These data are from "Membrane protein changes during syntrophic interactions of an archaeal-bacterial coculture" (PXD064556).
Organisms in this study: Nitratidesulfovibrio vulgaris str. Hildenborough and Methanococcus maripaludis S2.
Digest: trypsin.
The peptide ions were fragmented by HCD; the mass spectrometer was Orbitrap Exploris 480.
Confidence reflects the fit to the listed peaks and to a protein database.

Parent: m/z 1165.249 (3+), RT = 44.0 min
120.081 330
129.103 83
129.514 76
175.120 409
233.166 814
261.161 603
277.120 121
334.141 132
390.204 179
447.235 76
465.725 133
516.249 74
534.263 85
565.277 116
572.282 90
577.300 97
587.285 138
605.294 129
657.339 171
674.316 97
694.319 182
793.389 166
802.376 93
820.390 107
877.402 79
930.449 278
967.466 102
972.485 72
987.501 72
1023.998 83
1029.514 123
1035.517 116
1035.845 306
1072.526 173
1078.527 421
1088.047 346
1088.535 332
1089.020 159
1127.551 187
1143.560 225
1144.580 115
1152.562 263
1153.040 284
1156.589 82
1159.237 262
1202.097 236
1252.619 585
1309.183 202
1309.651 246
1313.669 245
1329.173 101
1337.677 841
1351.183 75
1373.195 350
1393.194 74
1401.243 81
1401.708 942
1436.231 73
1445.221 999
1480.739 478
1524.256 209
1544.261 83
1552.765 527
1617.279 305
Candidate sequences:
- LFEGSASGAGLTVEGALREGYDAVNVHVEQFDR | very high
Mods: none; Molecular formula: C152H233N43O52; Intensity explained: 87%; Bond coverage: 24 of 32; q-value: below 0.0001; From protein: Pyridine nucleotide-disulfide oxidoreductase (DVU_3212, Q726E1); Location: 343-375; Measured neutral mass: 3492.725 Da; Order not fixed by the main ion series: G15-A16, R18-D22, A23-V24, Q30-D32
Fragment ions: {"120.081": "immonium F", "175.120": "y(1)", "233.166": "a(2)", "261.161": "b(2)", "277.120": "int(FE)", "334.141": "int(FEG)", "390.204": "b(3)", "465.725": "y(7)(2+)", "516.249": "b(5)-H2O", "534.263": "b(5)", "565.277": "y(4)", "572.282": "y(9)(2+)", "577.300": "a(6)", "587.285": "b(6)-H2O", "605.294": "b(6)", "657.339": "y(11)(2+)", "674.316": "b(7)-H2O", "694.319": "y(5)", "793.389": "y(6)", "802.376": "b(9)-H2O", "820.390": "b(9)", "877.402": "b(10)", "930.449": "y(7)", "967.466": "y(16)(2+)", "972.485": "b(11)-H2O", "1023.998": "y(17)(2+)", "1029.514": "y(8)", "1035.517": "y(30)(3+)", "1035.845": "y(30)(3+) isotope", "1078.527": "y(31)(3+)", "1088.047": "y(19)(2+)", "1127.551": "y(32)(3+)", "1143.560": "y(9)", "1152.562": "y(20)(2+)", "1159.237": "prec-H2O(3+)", "1202.097": "y(21)(2+)", "1252.619": "y(22)(2+)", "1313.669": "y(11)", "1329.173": "y(24)-NH3(2+)", "1337.677": "y(24)(2+)", "1351.183": "b(27)(2+)", "1373.195": "y(25)(2+)", "1393.194": "y(26)-NH3(2+)", "1401.708": "y(26)(2+)", "1436.231": "y(27)-H2O(2+)", "1445.221": "y(27)(2+)", "1480.739": "y(28)(2+)", "1524.256": "y(29)(2+)", "1544.261": "y(30)-NH3(2+)", "1552.765": "y(30)(2+)", "1617.279": "y(31)(2+)"}